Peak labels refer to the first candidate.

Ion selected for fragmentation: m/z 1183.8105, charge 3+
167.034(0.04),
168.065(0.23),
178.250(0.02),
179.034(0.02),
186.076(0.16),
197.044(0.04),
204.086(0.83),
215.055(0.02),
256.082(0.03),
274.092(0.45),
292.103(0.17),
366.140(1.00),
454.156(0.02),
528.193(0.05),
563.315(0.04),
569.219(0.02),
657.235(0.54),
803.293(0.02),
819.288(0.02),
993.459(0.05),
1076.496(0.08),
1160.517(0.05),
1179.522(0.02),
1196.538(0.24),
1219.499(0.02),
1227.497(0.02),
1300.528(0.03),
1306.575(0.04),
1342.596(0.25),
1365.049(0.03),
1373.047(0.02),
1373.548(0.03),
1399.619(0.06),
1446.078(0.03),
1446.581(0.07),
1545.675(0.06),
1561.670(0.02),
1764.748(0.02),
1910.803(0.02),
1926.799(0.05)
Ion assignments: none made
Candidate sequences: no confident match
Observed mass: 3548.410 Da

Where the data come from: Species sampled: Homo sapiens. Experimental condition: material: blood plasma IgG; clinical group: healthy control. The enzyme used for digestion was trypsin. For these measurements the instrument was Orbitrap Fusion Lumos and fragmentation was done by HCD.